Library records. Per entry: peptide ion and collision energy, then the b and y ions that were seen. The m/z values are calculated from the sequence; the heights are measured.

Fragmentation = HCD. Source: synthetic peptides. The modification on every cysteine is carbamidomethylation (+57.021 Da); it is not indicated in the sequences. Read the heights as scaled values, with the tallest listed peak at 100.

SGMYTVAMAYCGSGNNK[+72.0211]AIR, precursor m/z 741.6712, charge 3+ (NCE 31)
145.061;19%[b2+] 175.119;53%[y1+] 276.101;28%[b3+]
288.203;30%[y2+] 359.240;28%[y3+] 394.225;2%[y6++]
422.735;7%[y7++] 439.165;3%[b4+] 540.212;6%[b5+]
559.356;7%[y4+] 574.777;35%[y10++] 639.281;10%[b6+]
673.399;9%[y5+] 787.442;21%[y6+] 841.358;3%[b8+]
844.464;50%[y7+] 912.395;4%[b9+] 931.496;46%[y8+]
988.517;100%[y9+] 1024.947;57%[b19++] 1075.459;1%[b10+]
1311.611;3%[y11+]

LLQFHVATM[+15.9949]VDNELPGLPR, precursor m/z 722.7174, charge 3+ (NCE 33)
175.119;9%[y1+] 227.175;6%[b2+] 270.169;17%[y5++]
272.172;9%[y2+] 355.234;5%[b3+] 385.256;2%[y3+]
442.277;11%[y4+] 455.761;1%[b8++] 529.279;3%[b9++]
539.330;100%[y5+] 639.361;5%[b5+] 652.414;17%[y6+]
693.348;1%[b12++] 738.430;9%[b6+] 757.869;7%[b13++]
781.457;9%[y7+] 809.467;9%[b7+] 895.500;14%[y8+]
910.515;6%[b8+] 1010.527;11%[y9+] 1057.550;7%[b9+]
1109.595;3%[y10+] 1156.618;4%[b10+] 1271.645;3%[b11+]
1385.688;1%[b12+] 1514.731;2%[b13+] 1627.815;1%[b14+]

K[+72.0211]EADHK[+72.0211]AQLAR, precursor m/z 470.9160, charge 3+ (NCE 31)
175.119;71%[y1+] 246.156;37%[y2+] 327.148;9%[b5++]
330.166;26%[b2+] 359.240;56%[y3+] 379.730;9%[y6++]
427.206;35%[b6++] 448.259;85%[y7++] 462.725;2%[b7++]
487.299;54%[y4+] 505.773;6%[y8++] 516.230;11%[b4+]
526.754;10%[b8++] 541.291;68%[y9++] 558.336;100%[y5+]
605.812;66%[y10++] 653.289;27%[b5+] 758.452;31%[y6+]
924.442;7%[b7+] 1052.501;1%[b8+]

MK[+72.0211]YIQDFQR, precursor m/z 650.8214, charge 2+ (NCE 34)
175.119;100%[y1+] 283.140;44%[y4++] 303.178;7%[y2+]
332.164;29%[b2+] 450.246;23%[y3+] 495.227;10%[b3+]
565.273;10%[y4+] 693.331;21%[y5+] 806.416;20%[y6+]
969.479;36%[y7+]

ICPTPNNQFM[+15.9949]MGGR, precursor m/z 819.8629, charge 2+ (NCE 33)
175.119;21%[y1+] 289.162;10%[y3+] 567.238;20%[y5+]
584.255;100%[y10++] 683.306;10%[y12++] 714.306;31%[y6+]
842.365;12%[y7+] 956.408;24%[y8+] 1070.451;25%[y9+]
1167.503;80%[y10+] 1365.604;69%[y12+]

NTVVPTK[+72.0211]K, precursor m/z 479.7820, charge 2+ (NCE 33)
147.113;3%[y1+] 216.098;28%[b2+] 273.168;7%[y4++]
315.166;16%[b3+] 322.703;1%[y5++] 347.229;25%[y2+]
414.235;1%[b4+] 448.277;13%[y3+] 545.329;100%[y4+]
644.398;40%[y5+] 743.466;16%[y6+] 844.514;1%[y7+]

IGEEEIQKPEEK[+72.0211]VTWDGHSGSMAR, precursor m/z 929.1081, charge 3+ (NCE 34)
171.113;23%[b2+] 175.119;35%[y1+] 246.156;8%[y2+]
300.155;21%[b3+] 373.174;14%[y7++] 401.685;12%[y8++]
429.198;17%[b4+] 459.198;13%[y9++] 464.229;5%[y4+]
521.250;29%[y5+] 552.238;15%[y10++] 558.241;45%[b5+]
602.762;23%[y11++] 608.282;58%[y6+] 652.296;7%[y12++]
671.325;19%[b6+] 745.341;24%[y7+] 791.404;6%[b13++]
799.383;12%[b7+] 802.362;98%[y8+] 917.389;83%[y9+]
927.478;15%[b8+] 929.923;83%[y16++] 993.971;40%[y17++]
1058.000;6%[y18++] 1103.469;69%[y10+] 1114.542;9%[y19++]
1161.548;5%[b20++] 1179.063;6%[y20++] 1204.516;100%[y11+]
1282.616;11%[b11+] 1303.585;34%[y12+] 1336.616;12%[y23++]
1482.732;5%[b12+] 1503.701;7%[y13+] 1858.839;21%[y16+]